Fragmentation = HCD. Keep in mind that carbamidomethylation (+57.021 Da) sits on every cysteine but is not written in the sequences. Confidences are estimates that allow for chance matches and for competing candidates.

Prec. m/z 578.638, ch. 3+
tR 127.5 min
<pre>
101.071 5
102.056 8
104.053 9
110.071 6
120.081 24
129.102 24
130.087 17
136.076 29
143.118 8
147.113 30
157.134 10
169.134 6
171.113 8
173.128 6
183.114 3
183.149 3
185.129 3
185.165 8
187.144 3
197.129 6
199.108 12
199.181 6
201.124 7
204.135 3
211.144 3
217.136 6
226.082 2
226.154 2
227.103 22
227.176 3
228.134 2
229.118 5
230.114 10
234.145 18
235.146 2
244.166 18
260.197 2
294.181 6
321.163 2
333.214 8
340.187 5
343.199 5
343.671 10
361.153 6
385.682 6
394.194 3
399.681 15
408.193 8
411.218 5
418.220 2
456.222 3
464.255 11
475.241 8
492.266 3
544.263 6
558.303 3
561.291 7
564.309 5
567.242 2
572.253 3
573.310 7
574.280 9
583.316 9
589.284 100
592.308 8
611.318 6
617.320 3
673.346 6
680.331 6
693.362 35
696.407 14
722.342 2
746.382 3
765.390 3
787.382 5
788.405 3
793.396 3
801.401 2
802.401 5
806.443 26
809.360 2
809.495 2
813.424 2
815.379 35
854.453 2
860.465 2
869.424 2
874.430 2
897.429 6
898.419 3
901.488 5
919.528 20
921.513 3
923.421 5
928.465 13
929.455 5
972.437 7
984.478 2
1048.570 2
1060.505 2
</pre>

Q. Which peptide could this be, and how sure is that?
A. RFGGGNPELLTQMVSK
Probability correct: 0.99

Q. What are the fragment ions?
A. immonium Q 101.071 | immonium E 102.056 | immonium M 104.053 | immonium F 120.081 | y1-H2O 129.102 | y1-NH3 130.087 | y1 147.113 | internal PE-CO 199.108 | internal LL-CO 199.181 | internal PE 227.103 | internal LL 227.176 | b5-H2O^2 229.118 | internal TQ 230.114 | y2 234.145 | y3 333.214 | internal PEL 340.187 | internal LTQ 343.199 | b7^2 343.671 | internal TQM 361.153 | b8-NH3^2 399.681 | b8^2 408.193 | b4 418.220 | b9-NH3^2 456.222 | y4 464.255 | b5 475.241 | a6 561.291 | y10-H2O^2 564.309 | b6-NH3 572.253 | y10^2 573.310 | b6 589.284 | y5 592.308 | y6 693.362 | a8 787.382 | y7 806.443 | b8 815.379 | y8 919.528 | b9 928.465 | y9 1048.570

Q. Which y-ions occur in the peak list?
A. y1, y2, y3, y4, y5, y6, y7, y8, y9 and y10.

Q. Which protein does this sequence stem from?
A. Trifunctional enzyme subunit alpha, mitochondrial (HADHA, P40939), residues 610 to 625.

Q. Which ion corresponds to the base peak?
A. m/z: 589.284 | Ion: b6 | Description: the first 6 residues (RFGGGN), charge 1+